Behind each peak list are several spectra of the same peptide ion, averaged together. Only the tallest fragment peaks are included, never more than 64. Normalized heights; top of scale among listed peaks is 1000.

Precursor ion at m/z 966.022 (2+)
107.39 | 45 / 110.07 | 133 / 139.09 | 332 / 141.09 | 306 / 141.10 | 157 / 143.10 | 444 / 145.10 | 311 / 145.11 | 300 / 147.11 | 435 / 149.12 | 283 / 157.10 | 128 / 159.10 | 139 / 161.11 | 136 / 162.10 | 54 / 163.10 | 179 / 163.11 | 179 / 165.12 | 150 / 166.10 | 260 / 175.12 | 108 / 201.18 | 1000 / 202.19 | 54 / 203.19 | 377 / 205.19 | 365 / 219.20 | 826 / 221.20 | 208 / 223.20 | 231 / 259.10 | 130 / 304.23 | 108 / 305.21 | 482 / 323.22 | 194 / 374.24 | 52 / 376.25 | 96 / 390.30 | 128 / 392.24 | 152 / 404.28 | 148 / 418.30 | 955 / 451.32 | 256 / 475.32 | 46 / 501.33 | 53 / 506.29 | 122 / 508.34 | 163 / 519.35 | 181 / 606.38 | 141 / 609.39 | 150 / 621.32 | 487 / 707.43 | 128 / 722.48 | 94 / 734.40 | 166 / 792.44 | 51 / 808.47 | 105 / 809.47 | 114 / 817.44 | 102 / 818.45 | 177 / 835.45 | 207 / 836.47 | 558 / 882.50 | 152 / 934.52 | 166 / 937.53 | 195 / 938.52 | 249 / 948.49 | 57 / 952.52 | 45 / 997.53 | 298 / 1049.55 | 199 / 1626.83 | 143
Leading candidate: [iTRAQ8plex]-SNDLTVN[Deamidated]C[Carbamidomethyl]LTGK[iTRAQ8plex] (confidence 99%)
Mods: an iTRAQ 8-plex tag on the N-terminus, deamidation on N7, carbamidomethylation on C8 and an iTRAQ 8-plex tag on K12; Formula: C67[13C]14H139N21[15N]2O28S; Calculated mass: 1930.0291 Da; Share of listed intensity explained: 22%; Backbone bonds with an ion: 11 of 11; Protein match: Large ribosomal subunit assembly factor BipA (bipA, P0DTT0); Position in protein: 530-541
Peak labels:
intact tag: 305.21
b1: 392.24
y1: 451.32
b2: 506.29
y2: 508.34
y3: 609.39
b3: 621.32
y4: 722.48
b4: 734.40
b5-H2O: 817.44
b5: 835.45
y5: 882.50
b6: 934.52
y6: 997.53
b7: 1049.55

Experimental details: The sample material stems from Escherichia coli. Fragmentation = HCD.